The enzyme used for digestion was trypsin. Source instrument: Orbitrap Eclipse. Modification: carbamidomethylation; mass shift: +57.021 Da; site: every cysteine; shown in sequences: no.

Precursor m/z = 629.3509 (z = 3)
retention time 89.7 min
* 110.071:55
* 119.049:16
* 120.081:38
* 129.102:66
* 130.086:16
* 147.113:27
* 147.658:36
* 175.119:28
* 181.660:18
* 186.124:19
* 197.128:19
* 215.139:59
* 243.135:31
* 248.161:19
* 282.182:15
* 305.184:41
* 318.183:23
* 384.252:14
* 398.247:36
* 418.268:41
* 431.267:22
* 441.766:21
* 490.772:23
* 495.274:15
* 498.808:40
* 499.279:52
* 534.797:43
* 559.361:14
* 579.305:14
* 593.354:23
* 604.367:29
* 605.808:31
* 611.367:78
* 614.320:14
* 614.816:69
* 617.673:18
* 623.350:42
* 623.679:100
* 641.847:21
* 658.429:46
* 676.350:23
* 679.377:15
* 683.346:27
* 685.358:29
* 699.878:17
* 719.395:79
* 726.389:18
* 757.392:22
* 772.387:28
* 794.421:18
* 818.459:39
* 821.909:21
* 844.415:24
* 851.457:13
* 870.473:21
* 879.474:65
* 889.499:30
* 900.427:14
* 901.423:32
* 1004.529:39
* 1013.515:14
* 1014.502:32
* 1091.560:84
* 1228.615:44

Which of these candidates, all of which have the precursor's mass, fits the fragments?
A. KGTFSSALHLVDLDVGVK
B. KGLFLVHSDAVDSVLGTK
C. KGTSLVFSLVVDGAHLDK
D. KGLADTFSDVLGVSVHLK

B (KGLFLVHSDAVDSVLGTK). Matched b and y ions: 5 for A, 24 for B, 4 for C and 5 for D.

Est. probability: 99%
Peak annotations:
immonium H 110.071
immonium F 120.081
y1-H2O+ 129.102
y1-NH3+ 130.086
y1+ 147.113
b2+ 186.124
y2+ 248.161
b3-NH3+ 282.182
y3+ 305.184
int. GLF 318.183
b7++ 398.247
y4+ 418.268
int. GLFL 431.267
b8++ 441.766
b9-NH3++ 490.772
b9++ 499.279
b10++ 534.797
b5+ 559.361
y6+ 604.367
y12-H2O++ 605.808
y12++ 614.816
precursor-H2O+++ 623.350
precursor-NH3+++ 623.679
b12++ 641.847
b6+ 658.429
b13-H2O++ 676.350
b13++ 685.358
y7+ 719.395
b14-NH3++ 726.389
y15++ 794.421
y8+ 818.459
b17++ 870.473
y17++ 879.474
y9+ 889.499
y10+ 1004.529
y11+ 1091.560
y12+ 1228.615